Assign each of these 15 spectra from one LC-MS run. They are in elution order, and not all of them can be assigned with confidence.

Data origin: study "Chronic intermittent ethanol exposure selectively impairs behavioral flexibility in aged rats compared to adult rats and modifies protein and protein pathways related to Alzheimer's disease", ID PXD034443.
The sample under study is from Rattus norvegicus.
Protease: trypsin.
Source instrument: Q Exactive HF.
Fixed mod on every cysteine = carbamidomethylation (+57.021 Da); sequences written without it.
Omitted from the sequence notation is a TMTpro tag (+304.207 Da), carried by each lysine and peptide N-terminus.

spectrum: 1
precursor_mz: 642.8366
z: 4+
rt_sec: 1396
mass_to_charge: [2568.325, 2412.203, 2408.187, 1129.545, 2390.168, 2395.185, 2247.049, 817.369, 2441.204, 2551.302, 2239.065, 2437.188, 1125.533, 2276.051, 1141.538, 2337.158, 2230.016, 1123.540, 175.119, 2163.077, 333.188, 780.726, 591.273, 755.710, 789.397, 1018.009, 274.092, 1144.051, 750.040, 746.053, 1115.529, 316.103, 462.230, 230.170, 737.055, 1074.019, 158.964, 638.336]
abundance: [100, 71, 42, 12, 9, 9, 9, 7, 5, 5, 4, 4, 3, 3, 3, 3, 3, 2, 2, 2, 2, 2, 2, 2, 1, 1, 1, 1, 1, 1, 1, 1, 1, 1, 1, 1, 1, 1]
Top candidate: TQSNNAENKRPEEETGR
How sure: probable
Peaks accounted for: 175.119 = y1; 333.188 = y3; 462.230 = y4; 591.273 = y5; 638.336 = precursor-H2O^4+; 746.053 = b14^3+; 817.369 = y7; 1018.009 = y15^2+; 2163.077 = y16; 2568.325 = precursor

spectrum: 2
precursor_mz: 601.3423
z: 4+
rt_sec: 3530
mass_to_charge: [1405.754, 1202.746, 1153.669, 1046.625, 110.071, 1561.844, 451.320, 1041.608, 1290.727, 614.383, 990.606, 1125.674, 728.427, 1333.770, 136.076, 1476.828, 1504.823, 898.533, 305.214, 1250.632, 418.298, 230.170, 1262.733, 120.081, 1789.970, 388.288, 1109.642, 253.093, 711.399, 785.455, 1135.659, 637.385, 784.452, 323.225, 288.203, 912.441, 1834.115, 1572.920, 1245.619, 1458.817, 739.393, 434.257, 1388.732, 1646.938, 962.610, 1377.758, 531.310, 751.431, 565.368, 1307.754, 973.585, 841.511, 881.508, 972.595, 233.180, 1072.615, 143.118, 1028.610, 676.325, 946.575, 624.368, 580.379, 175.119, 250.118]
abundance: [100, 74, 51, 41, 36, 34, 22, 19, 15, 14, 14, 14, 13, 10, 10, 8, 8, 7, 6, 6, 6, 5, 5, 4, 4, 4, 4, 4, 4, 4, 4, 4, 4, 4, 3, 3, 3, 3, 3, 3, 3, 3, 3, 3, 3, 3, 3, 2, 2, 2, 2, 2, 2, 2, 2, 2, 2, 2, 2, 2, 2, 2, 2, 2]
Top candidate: RPAIFTYHDVGLNYK
How sure: confident
Peaks accounted for: 110.071 = imm H; 120.081 = imm F; 136.076 = imm Y; 253.093 = int HD; 305.214 = tag ion; 451.320 = y1; 614.383 = y2; 711.399 = y3-NH3; 728.427 = y3; 841.511 = y4; 881.508 = y5-NH3; 898.533 = y5; 962.610 = a6; 972.595 = b6-H2O; 973.585 = b6-NH3; 990.606 = b6; 1125.674 = a7; 1135.659 = b7-H2O; 1153.669 = b7; 1262.733 = a8; 1290.727 = b8; 1377.758 = a9; 1388.732 = b9-NH3; 1405.754 = b9; 1476.828 = a10; 1504.823 = b10; 1561.844 = b11

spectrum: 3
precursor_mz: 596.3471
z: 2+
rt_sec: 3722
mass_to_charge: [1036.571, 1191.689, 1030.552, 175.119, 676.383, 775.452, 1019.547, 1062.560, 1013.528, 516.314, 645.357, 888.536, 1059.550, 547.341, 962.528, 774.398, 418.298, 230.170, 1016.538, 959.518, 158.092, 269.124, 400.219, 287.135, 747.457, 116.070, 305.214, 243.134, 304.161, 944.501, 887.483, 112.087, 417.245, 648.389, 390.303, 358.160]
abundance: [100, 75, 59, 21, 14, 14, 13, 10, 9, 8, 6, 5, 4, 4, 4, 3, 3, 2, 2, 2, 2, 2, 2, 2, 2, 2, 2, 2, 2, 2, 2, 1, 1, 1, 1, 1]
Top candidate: LEEVLER
How sure: confident
Peaks accounted for: 112.087 = imm R-NH3; 158.092 = y1-NH3; 175.119 = y1; 287.135 = y2-NH3; 304.161 = y2; 305.214 = tag ion; 358.160 = int EEV; 390.303 = a1; 400.219 = y3-NH3; 417.245 = y3; 418.298 = b1; 516.314 = y4; 547.341 = b2; 645.357 = y5; 648.389 = a3; 676.383 = b3; 747.457 = a4; 774.398 = y6; 775.452 = b4; 888.536 = b5; 1191.689 = precursor

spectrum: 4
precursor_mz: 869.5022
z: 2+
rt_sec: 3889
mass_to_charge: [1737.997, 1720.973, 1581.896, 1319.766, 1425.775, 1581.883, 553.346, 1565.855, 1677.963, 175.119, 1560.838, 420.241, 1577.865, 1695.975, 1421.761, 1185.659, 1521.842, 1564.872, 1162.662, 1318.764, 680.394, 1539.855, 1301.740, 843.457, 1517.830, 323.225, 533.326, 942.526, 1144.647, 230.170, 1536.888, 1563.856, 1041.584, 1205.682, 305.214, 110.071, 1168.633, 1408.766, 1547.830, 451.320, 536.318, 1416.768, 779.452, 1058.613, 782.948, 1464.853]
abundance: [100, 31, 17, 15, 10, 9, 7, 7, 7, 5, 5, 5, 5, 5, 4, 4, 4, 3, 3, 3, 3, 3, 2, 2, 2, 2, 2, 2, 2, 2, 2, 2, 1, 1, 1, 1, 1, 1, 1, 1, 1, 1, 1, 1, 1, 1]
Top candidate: DLFYVSRPPLAR
How sure: confident
Peaks accounted for: 175.119 = y1; 305.214 = tag ion; 420.241 = b1; 533.326 = b2; 536.318 = y5-NH3; 553.346 = y5; 680.394 = b3; 779.452 = y7-NH3; 843.457 = b4; 942.526 = b5; 1041.584 = y9-NH3; 1058.613 = y9; 1168.633 = b7-NH3; 1185.659 = b7; 1205.682 = y10; 1301.740 = y11-NH3; 1318.764 = y11; 1737.997 = precursor

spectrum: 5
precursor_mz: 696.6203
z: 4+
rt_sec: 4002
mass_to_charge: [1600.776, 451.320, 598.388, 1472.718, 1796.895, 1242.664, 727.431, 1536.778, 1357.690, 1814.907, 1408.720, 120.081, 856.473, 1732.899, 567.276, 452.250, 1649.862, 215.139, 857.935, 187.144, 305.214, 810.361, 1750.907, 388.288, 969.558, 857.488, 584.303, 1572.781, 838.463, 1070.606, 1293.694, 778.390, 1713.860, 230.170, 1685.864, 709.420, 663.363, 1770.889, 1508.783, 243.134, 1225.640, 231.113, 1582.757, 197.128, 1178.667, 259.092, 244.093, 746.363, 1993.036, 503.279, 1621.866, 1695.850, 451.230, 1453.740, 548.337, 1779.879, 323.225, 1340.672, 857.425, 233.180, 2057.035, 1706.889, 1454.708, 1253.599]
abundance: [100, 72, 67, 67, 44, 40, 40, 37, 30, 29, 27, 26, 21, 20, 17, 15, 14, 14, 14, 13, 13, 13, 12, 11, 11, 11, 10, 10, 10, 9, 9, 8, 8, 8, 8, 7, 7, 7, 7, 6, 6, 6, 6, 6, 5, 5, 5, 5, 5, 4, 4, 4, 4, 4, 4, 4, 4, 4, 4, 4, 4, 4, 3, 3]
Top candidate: M(+15.99)DQDKDDQITLEEFK
How sure: confident
Peaks accounted for: 120.081 = imm F; 187.144 = int IT-CO; 197.128 = int IT-H2O; 215.139 = int IT; 243.134 = int LE; 244.093 = int DQ; 259.092 = int EE; 305.214 = tag ion; 451.320 = y1; 452.250 = b1; 503.279 = b2-CH4SO; 548.337 = int DK; 567.276 = b2; 598.388 = y2; 663.363 = int DKD; 709.420 = y3-H2O; 727.431 = y3; 746.363 = b4-CH4SO; 778.390 = int DKDD; 810.361 = b4; 838.463 = y4-H2O; 856.473 = y4; 969.558 = y5; 1070.606 = y6; 1178.667 = b5-CH4SO; 1225.640 = b5-NH3; 1242.664 = b5; 1293.694 = b6-CH4SO; 1340.672 = b6-NH3; 1357.690 = b6; 1408.720 = b7-CH4SO; 1454.708 = b7-H2O; 1472.718 = b7; 1536.778 = b8-CH4SO; 1572.781 = a8; 1582.757 = b8-H2O; 1600.776 = b8; 1649.862 = b9-CH4SO; 1685.864 = a9; 1695.850 = b9-H2O; 1713.860 = b9; 1750.907 = b10-CH4SO; 1796.895 = b10-H2O; 1814.907 = b10; 1993.036 = b12-CH4SO; 2057.035 = b12

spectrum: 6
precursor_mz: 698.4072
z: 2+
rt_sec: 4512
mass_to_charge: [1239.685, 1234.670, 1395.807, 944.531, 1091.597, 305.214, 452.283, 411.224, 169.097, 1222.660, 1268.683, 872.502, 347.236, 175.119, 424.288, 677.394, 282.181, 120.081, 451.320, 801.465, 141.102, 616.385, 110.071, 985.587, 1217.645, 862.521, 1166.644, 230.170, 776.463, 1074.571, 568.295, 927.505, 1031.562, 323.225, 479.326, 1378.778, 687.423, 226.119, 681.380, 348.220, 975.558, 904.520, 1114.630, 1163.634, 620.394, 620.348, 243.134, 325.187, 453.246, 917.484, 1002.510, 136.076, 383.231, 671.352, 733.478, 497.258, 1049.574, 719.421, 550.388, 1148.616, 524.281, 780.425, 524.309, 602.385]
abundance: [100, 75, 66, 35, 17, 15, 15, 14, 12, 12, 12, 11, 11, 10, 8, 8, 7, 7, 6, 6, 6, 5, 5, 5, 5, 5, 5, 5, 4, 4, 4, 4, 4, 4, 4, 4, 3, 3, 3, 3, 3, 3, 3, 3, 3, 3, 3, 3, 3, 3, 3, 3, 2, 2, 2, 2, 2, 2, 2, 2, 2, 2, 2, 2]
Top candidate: FPQVQAFVR
How sure: confident
Peaks accounted for: 120.081 = imm F; 175.119 = y1; 305.214 = tag ion; 424.288 = a1; 452.283 = b1; 620.348 = y5; 677.394 = b3; 719.421 = y6; 776.463 = b4; 904.520 = b5; 927.505 = y8-NH3; 944.531 = y8; 975.558 = b6; 1395.807 = precursor

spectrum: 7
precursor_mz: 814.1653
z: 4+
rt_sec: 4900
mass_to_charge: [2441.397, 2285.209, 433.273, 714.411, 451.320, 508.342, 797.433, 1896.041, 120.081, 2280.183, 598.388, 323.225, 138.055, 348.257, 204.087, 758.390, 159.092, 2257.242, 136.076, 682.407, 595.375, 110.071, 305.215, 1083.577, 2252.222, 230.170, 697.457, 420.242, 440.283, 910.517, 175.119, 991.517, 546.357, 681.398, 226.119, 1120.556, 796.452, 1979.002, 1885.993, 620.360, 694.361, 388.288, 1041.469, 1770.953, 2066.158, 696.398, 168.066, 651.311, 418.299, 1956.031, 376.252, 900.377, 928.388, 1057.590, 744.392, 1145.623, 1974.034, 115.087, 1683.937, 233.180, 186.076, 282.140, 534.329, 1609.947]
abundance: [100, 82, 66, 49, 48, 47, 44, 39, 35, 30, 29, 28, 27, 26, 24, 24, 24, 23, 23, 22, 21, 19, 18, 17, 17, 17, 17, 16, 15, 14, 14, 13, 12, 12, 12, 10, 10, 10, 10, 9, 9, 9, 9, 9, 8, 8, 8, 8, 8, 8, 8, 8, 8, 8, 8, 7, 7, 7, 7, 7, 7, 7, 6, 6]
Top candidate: QPPSPQGSPEDDTLEQVSFLDSSGK
How sure: probable
Peaks accounted for: 120.081 = imm F; 305.215 = tag ion; 433.273 = b1; 451.320 = y1; 508.342 = y2; 595.375 = y3; 682.407 = y4; 696.398 = b4-H2O; 714.411 = b4; 797.433 = y5; 910.517 = y6; 1057.590 = y7; 1083.577 = b8; 1120.556 = y18-H2O^2+

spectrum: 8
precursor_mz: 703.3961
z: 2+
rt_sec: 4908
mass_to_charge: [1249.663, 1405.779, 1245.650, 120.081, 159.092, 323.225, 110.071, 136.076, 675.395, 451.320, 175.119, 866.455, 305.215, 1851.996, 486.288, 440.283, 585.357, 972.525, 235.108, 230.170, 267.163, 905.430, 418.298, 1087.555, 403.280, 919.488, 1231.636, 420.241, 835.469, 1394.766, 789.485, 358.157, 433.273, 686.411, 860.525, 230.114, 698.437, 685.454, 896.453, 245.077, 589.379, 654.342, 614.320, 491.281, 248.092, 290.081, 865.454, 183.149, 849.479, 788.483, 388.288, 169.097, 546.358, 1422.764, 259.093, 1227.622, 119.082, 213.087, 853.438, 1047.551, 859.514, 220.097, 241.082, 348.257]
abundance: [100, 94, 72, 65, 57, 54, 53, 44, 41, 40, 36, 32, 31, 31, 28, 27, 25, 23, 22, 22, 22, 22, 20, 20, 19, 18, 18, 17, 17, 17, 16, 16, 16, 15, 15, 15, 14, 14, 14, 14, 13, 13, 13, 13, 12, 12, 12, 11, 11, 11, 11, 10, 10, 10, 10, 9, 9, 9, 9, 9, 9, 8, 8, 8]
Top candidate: IEELEEALR
How sure: likely
Other possibilities: LQEENSILR [unlikely]
Peaks accounted for, taking the likeliest candidate: 175.119 = y1; 305.215 = tag ion; 418.298 = b1; 1047.551 = b6; 1405.779 = precursor

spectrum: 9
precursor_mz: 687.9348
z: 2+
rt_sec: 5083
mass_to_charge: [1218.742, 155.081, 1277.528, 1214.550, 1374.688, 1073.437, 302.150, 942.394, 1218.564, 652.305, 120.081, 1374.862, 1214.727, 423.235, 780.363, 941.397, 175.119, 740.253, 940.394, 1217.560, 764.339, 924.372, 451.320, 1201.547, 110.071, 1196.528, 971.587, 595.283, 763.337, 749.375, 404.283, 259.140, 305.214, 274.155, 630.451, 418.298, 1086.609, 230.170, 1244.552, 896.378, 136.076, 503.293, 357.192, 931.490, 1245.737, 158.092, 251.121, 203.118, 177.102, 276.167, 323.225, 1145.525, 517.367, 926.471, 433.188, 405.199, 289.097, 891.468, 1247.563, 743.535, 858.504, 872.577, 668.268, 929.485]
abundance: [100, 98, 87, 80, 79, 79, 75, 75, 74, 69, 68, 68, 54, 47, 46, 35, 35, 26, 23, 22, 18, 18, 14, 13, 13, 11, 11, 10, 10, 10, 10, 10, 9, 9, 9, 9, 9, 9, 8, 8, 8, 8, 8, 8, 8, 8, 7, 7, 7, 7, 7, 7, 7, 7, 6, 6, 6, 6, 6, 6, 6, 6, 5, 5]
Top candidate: VILLENLTR
How sure: probable
Peaks accounted for: 158.092 = y1-NH3; 175.119 = y1; 259.140 = y2-NH3; 276.167 = y2; 305.214 = tag ion; 404.283 = b1; 503.293 = y4; 517.367 = b2; 630.451 = b3; 743.535 = b4; 858.504 = y7; 872.577 = b5; 971.587 = y8; 1374.862 = precursor

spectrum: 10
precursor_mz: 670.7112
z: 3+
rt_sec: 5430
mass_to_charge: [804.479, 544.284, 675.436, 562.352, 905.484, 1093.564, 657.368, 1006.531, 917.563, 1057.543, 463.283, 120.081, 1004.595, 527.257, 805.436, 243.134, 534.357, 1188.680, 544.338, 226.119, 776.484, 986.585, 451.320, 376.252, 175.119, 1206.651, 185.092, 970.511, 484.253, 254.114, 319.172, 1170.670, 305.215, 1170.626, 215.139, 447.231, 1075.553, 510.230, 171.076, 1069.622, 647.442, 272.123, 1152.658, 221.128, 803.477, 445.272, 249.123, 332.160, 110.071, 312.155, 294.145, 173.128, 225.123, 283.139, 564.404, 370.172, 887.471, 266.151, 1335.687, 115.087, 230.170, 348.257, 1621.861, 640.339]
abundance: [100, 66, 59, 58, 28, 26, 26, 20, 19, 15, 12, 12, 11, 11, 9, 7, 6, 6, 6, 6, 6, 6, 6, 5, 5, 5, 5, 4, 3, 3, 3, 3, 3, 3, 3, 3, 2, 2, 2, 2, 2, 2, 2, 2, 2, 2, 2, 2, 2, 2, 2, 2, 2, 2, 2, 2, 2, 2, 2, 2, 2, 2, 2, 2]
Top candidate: ASVLELSTTFLPQGSR
How sure: confident
Peaks accounted for: 120.081 = imm F; 175.119 = y1; 215.139 = int LE-CO; 221.128 = int TF-CO; 225.123 = int LE-H2O; 226.119 = int PQ; 243.134 = int LE; 249.123 = int TF; 283.139 = int PQG; 305.215 = tag ion; 319.172 = y3; 348.257 = a1; 370.172 = int PQGS; 376.252 = b1; 445.272 = b2-H2O; 447.231 = y4; 463.283 = b2; 527.257 = y5-NH3; 534.357 = a3; 544.284 = y5; 544.338 = b3-H2O; 562.352 = b3; 640.339 = y6-NH3; 647.442 = a4; 657.368 = y6; 675.436 = b4; 776.484 = a5; 804.479 = b5; 887.471 = y8-H2O; 905.484 = y8; 917.563 = b6; 986.585 = b7-H2O; 1004.595 = b7; 1006.531 = y9; 1075.553 = y10-H2O; 1093.564 = y10; 1188.680 = b9-H2O; 1206.651 = y11; 1335.687 = y12

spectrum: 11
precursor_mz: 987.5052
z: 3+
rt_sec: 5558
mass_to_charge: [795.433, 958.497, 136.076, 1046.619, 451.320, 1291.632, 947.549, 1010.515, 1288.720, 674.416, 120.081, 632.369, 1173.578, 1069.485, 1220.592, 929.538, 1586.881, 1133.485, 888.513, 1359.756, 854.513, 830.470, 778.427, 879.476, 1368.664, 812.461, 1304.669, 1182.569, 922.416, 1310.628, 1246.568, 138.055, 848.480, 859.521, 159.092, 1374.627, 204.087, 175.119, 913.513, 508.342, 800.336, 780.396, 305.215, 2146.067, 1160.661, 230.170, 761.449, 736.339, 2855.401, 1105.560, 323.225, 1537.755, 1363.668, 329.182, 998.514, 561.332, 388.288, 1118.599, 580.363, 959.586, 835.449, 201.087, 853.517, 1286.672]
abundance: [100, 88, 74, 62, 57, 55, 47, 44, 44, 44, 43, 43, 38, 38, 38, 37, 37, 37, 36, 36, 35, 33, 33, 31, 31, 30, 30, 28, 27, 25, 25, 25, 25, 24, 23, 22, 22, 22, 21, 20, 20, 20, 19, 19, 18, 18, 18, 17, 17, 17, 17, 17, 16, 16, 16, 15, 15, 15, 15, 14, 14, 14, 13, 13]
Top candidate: QQISSVVNQANLQLFWNM(+15.99)YNSR
How sure: confident
Peaks accounted for: 120.081 = imm F; 136.076 = imm Y; 159.092 = imm W; 175.119 = y1; 305.215 = tag ion; 329.182 = int QIS; 561.332 = b2; 674.416 = b3; 736.339 = y6-CH4SO; 761.449 = b4; 800.336 = y6; 830.470 = b5-H2O; 848.480 = b5; 922.416 = y7-CH4SO; 929.538 = b6-H2O; 947.549 = b6; 1046.619 = b7; 1069.485 = y8-CH4SO; 1133.485 = y8; 1160.661 = b8; 1182.569 = y9-CH4SO; 1246.568 = y9; 1288.720 = b9; 1310.628 = y10-CH4SO; 1359.756 = b10; 1374.627 = y10; 1537.755 = y12-CH4SO; 1586.881 = b12

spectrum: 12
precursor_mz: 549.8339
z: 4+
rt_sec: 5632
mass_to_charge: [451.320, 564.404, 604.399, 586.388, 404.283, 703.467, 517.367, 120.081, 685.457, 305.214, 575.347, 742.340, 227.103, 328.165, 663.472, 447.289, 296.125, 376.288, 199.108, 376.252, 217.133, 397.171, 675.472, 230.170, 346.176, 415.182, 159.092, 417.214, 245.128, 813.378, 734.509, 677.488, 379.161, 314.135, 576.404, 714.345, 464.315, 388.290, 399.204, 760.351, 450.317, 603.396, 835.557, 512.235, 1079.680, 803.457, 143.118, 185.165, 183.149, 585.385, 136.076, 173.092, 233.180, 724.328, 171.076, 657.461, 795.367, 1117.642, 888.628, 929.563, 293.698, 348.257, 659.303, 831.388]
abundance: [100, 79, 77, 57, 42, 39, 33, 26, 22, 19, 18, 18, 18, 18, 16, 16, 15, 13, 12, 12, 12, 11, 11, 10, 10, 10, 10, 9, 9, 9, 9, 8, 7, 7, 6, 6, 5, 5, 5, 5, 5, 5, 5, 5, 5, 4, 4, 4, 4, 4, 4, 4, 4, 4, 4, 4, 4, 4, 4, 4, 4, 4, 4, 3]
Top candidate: VLSVPESTPFTAVLK
How sure: confident
Peaks accounted for: 120.081 = imm F; 173.092 = int TA; 199.108 = int TP; 217.133 = int PF-CO; 227.103 = int PE; 245.128 = int PF; 296.125 = int PES-H2O; 305.214 = tag ion; 314.135 = int PES; 328.165 = int TPF-H2O; 346.176 = int TPF; 376.288 = a1; 404.283 = b1; 415.182 = int PEST; 417.214 = int PFTA; 451.320 = y1; 512.235 = int PESTP; 517.367 = b2; 564.404 = y2; 576.404 = a3; 586.388 = b3-H2O; 604.399 = b3; 659.303 = int PESTPF; 663.472 = y3; 675.472 = a4; 685.457 = b4-H2O; 703.467 = b4; 734.509 = y4; 835.557 = y5; 929.563 = b6; 1079.680 = y7; 1117.642 = b8

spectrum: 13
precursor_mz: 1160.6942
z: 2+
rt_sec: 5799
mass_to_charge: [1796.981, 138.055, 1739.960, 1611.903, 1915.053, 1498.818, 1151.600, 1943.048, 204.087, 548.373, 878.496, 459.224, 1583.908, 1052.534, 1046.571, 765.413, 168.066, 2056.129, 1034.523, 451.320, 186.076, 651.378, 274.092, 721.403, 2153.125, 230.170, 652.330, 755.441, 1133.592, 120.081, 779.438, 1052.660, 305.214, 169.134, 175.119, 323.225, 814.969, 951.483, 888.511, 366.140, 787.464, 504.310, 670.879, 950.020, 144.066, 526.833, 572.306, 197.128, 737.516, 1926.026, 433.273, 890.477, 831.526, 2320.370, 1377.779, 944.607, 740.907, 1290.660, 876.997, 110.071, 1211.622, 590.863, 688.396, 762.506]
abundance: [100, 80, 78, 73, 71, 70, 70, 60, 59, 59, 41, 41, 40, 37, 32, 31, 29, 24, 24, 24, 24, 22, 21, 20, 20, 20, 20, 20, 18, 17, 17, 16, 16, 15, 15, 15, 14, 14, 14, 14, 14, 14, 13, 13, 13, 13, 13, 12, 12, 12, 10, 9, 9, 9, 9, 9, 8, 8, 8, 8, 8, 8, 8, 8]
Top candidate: SMEILPVGTLNVTLPK
How sure: probable
Peaks accounted for: 305.214 = tag ion; 451.320 = y1; 548.373 = y2; 652.330 = b3; 762.506 = y4; 765.413 = b4; 878.496 = b5; 2320.370 = precursor

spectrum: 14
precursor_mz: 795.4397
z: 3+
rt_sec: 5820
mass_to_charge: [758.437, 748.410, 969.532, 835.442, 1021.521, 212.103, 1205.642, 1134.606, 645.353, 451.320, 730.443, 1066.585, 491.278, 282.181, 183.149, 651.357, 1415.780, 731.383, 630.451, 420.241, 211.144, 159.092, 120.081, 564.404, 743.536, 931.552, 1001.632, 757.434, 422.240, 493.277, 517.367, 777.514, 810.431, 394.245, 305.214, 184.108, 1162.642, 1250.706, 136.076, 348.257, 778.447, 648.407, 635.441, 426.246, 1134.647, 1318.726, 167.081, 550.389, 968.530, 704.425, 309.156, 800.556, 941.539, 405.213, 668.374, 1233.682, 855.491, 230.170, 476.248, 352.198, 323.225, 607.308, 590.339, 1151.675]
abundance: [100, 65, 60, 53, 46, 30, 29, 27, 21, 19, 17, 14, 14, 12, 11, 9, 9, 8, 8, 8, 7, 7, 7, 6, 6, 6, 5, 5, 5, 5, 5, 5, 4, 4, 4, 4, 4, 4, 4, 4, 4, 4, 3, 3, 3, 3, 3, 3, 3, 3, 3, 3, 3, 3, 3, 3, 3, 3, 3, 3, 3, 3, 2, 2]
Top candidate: DAPGLPNPLALWSPPQGPPR
How sure: confident
Peaks accounted for: 159.092 = imm W; 183.149 = int LP-CO; 184.108 = int PN-CO; 211.144 = int LP; 212.103 = int PN; 282.181 = int PLA; 305.214 = tag ion; 309.156 = int PNP; 352.198 = y3-NH3; 420.241 = b1; 422.240 = int LPNP; 426.246 = y4; 491.278 = b2; 493.277 = int PNPLA; 645.353 = b4; 651.357 = y6; 668.374 = int PLALWS; 730.443 = a5; 731.383 = y7-NH3; 748.410 = y7; 758.437 = b5; 835.442 = y8; 855.491 = b6; 941.539 = a7; 969.532 = b7; 1021.521 = y9; 1066.585 = b8; 1134.606 = y10; 1162.642 = b9-NH3; 1205.642 = y11; 1233.682 = b10-NH3; 1250.706 = b10; 1318.726 = y12; 1415.780 = y13

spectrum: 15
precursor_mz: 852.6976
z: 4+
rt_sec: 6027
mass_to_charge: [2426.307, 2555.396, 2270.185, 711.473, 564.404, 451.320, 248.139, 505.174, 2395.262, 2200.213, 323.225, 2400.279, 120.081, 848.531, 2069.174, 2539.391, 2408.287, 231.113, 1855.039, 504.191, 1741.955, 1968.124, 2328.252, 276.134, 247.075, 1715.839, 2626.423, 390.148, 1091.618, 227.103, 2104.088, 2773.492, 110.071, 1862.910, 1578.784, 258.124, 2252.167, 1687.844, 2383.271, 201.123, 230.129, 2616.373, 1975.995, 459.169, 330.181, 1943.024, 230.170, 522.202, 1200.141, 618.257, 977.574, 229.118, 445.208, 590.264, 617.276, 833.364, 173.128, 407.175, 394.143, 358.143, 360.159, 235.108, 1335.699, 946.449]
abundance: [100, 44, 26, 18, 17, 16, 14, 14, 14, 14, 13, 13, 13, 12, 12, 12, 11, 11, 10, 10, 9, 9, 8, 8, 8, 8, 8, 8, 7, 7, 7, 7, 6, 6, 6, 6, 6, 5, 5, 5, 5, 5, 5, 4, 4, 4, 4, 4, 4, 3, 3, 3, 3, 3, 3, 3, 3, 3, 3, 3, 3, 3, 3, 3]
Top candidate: QFMDIFSLPEMTLLSCVNEHFLK
How sure: probable
Peaks accounted for: 110.071 = imm H; 120.081 = imm F; 451.320 = y1; 564.404 = y2; 711.473 = y3; 848.531 = y4; 977.574 = y5; 1091.618 = y6; 2104.088 = y15-H2O